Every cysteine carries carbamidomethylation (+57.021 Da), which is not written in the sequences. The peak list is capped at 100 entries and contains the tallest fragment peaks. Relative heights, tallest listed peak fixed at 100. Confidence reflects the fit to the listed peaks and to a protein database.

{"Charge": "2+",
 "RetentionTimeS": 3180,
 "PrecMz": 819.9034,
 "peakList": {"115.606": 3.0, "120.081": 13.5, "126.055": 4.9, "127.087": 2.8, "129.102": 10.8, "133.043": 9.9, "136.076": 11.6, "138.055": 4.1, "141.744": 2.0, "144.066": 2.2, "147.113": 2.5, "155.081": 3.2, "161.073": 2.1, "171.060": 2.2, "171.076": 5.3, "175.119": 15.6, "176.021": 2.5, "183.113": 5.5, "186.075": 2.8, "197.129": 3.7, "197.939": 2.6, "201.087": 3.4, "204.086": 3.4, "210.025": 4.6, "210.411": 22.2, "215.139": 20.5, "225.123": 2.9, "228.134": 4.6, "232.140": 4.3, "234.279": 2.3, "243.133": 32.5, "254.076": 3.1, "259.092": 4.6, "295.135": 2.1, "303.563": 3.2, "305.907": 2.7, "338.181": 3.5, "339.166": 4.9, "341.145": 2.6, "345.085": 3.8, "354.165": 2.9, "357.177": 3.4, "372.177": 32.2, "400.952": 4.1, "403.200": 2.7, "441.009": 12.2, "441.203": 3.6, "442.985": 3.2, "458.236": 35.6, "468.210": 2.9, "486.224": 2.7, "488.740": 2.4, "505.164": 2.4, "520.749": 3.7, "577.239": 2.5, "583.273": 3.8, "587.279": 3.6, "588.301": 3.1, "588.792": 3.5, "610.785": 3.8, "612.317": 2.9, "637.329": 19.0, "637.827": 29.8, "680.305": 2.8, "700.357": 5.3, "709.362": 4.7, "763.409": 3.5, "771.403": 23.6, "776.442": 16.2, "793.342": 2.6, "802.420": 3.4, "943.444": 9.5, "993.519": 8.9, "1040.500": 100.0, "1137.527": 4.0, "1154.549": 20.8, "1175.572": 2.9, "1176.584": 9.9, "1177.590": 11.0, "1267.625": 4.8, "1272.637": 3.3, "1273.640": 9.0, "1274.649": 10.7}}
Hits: {"IEELNPGDALEPEGR": "99%"}
Elemental formula: C69H111N19O27
Theoretical neutral mass: 1637.7897 Da
Precursor error: +1.6 ppm
Species: Homo sapiens
Observed mass: 1637.792 Da
Residues the ladder does not order: I1-E2, G7-D8, P12-E13
What each peak is:
y(1) 175.119
y(2) 232.140
y(4) 458.236
y(5) 587.279
y(6) 700.357
y(7) 771.403
y(9) 943.444
y(10) 1040.500
y(10) 2+ 520.749
y(11) 1154.549
y(12) 1267.625
b(2) 243.133
b(3) 372.177
y(4)-NH3 441.203
y(11)-NH3 1137.527
b(2)-H2O 225.123
b(3)-H2O 354.165
a(2) 215.139
PG-CO internal 127.087
PG internal 155.081
LN internal 228.134
EE internal 259.092
ELN-H2O internal 339.166
PGDA internal 341.145
ELN internal 357.177
PGDALE internal 583.273

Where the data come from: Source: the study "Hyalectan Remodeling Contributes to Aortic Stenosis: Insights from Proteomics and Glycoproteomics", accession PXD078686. Sampled organism(s): Homo sapiens. Human aortic valve leaflets from heart transplant donors (controls) and from patients with calcific aortic valve disease, the latter split into noncalcified and calcified regions, were profiled by extracellular matrix proteomics to study hyalectan remodelling. This dataset holds the guanidine hydrochloride (core matrisome) extracts. Conditions of this sample: material: aortic valve leaflet; extract: 4 M guanidine hydrochloride extract (core matrisome), deglycosylated. Enzyme used for proteolysis: trypsin. Acquisition: HCD on Q Exactive HF.